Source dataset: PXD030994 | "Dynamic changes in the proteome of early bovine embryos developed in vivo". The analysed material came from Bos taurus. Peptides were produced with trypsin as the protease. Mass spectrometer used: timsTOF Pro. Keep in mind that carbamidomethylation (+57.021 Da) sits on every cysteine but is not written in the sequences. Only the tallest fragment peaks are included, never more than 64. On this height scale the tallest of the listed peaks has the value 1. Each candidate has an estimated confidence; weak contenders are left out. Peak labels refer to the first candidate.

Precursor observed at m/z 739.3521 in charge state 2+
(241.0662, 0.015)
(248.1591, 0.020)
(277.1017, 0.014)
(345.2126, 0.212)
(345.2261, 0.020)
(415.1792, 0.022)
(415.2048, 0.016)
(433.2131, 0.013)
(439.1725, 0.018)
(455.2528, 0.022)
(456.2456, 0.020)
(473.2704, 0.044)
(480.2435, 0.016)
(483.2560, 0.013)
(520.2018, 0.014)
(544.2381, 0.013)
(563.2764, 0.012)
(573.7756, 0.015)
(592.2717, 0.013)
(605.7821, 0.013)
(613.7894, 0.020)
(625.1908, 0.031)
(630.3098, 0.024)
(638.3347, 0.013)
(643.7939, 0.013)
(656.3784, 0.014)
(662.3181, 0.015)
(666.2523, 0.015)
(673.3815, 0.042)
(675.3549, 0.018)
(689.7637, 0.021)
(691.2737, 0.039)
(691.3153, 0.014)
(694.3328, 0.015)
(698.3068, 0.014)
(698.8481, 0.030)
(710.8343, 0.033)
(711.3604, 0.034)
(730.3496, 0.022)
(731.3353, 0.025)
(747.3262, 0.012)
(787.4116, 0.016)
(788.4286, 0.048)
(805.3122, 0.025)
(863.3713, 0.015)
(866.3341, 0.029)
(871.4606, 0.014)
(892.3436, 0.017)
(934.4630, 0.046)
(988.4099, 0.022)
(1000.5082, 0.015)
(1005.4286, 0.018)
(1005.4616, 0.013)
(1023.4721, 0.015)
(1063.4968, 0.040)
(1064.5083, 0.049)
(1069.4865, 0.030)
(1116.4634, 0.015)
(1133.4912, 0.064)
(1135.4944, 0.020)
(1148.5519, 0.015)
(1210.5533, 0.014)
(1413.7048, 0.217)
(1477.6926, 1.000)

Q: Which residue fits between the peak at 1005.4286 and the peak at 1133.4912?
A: The gap is 128.0626, which matches glutamine (Q), residue mass 128.0586.

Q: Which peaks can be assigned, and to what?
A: 1477.6926: prec; 345.2126: y3; 1133.4912: b10; 1064.5083: y9 isotope; 934.4630: y8; 473.2704: y4; 673.3815: y6; 1063.4968: y9; 691.2737: b6; 710.8343: y12^2; 1069.4865: b10-CH4SO; 805.3122: b7; 730.3496: prec-H2O^2; 455.2528: y4-H2O; 988.4099: b9-NH3; 456.2456: y4-NH3; 248.1591: y2; 1005.4286: b9; 892.3436: b8; 415.2048: b4; 480.2435: b5-CH4SO; 787.4116: y7; 1116.4634: b10-NH3; 573.7756: y10-CH4SO^2; 662.3181: y11^2; 1210.5533: y10; 544.2381: b5; 605.7821: y10^2

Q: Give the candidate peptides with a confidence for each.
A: GPIM[Oxidation]EM[Oxidation]NSIQPTK
Assignment confidence: confident
Alternatives: none

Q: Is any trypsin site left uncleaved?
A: There are none.

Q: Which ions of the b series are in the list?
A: b4, b5, b6, b7, b8, b9 and b10.